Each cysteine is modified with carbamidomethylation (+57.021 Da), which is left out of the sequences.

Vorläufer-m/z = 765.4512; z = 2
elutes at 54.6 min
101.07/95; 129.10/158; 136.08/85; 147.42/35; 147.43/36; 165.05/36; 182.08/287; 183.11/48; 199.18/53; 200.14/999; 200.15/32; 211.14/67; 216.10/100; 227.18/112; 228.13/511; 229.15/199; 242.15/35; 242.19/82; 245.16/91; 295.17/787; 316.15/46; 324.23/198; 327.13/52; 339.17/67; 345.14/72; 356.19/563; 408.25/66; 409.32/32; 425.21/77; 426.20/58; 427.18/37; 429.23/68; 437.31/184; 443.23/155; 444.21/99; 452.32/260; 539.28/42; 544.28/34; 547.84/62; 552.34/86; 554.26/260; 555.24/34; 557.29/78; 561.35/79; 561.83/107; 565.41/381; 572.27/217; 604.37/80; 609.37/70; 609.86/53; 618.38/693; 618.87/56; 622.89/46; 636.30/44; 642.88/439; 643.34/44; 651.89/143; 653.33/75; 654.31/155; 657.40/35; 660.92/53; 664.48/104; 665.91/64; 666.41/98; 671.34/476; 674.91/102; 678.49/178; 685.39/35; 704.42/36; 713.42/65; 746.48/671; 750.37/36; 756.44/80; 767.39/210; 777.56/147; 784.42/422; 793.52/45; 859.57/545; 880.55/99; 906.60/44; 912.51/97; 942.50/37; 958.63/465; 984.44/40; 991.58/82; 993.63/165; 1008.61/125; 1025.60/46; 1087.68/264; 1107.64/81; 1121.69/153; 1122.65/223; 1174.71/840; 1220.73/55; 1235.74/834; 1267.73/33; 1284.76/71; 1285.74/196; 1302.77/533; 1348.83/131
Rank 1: NIQSEVLKPLLLY
Confidence: very high, 99%
Formula: C72H120N16O20; Calculated mass: 1528.8865 Da; Precursor mass error: +0.9 ppm; Bonds covered: 10 of 12; Order taken from the database: N1-I2, P9-L10
Peak annotations: a2 200.14, y10 1174.71, b11 1235.74, y2 295.17, y5 618.38, y6 746.48, b3 356.19, y7 859.57, y11 1302.77, b2 228.13, b6 671.34, y8 958.63, y11-H2O²⁺ 642.88, b7 784.42, y1 182.08, y9 1087.68, internal LKPL 452.32, b5-H2O 554.26, b10 1122.65, b5 572.27, b7-NH3 767.39, internal PLL 324.23, y11-NH3 1285.74, internal PLLL 437.31, b6-NH3 654.31, b4 443.23, y11²⁺ 651.89, b12 1348.83, internal LL 227.18, b10²⁺ 561.83, b12²⁺ 674.91, internal QS 216.10, internal QSEV 444.21, b12-H2O²⁺ iso1 666.41, b8 912.51, Imm-Q 101.07, Imm-Y 136.08, internal LK 242.19, prec-H2O²⁺ 756.44, b4-H2O 425.21, b6-H2O 653.33, internal QSE 345.14, y11-H2O 1284.76, b11-H2O²⁺ 609.37, internal SEVL 429.23, internal PL 211.14, b3-NH3 339.17, y3 408.25, b12-H2O²⁺ 665.91, b4-NH3 426.20, b11-NH3²⁺ 609.86, internal LL-CO 199.18, internal QSE-H2O 327.13, internal SEV 316.15, internal IQ 242.15, b5-NH3 555.24, a5 544.28

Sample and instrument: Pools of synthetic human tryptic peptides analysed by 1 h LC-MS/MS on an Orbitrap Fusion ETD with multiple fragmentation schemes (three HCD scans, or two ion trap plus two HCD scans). Sample details: run type: standard. The method of fragmentation was HCD. The peptides are synthetic standards.